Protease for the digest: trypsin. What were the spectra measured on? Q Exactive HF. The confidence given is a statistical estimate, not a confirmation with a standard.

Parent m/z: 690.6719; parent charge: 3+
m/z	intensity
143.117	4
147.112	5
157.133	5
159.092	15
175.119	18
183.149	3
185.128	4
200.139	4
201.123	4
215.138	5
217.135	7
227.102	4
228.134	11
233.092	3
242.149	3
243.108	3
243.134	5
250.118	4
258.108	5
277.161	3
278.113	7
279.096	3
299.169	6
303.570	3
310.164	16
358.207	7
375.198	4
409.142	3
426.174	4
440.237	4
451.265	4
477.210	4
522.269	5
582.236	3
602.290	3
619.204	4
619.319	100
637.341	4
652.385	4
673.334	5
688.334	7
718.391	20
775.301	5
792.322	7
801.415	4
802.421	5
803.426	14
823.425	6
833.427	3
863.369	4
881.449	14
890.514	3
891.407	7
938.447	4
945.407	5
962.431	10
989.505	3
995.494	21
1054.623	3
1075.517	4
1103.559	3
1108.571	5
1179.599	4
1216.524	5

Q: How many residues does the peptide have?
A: The peptide has 17 residues.

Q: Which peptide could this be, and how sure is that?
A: YNQAEWVALNYVPFAER
Certainty: confident, 99%

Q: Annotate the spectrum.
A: 157.13: internal AL-CO, 159.09: imm. W, 175.12: y1, 185.13: internal AL, 200.14: internal LN-CO, 228.13: internal LN, 243.11: internal NQ, 250.12: a2, 278.11: b2, 299.17: internal ALN, 310.16: y5++, 375.20: y3, 477.21: b4, 522.27: y4, 602.29: y5-NH3, 619.32: y5, 718.39: y6, 775.30: b6-NH3, 792.32: b6, 881.45: y7, 891.41: b7, 945.41: b8-NH3, 962.43: b8, 995.49: y8, 1075.52: b9, 1108.57: y9, 1179.60: y10

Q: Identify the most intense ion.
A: The ion y5 gives the peak at m/z 619.319; it corresponds to the last 5 residues (PFAER), charge 1+.

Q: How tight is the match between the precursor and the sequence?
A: That is an error of -3.3 ppm, since the calculated m/z is 690.6742.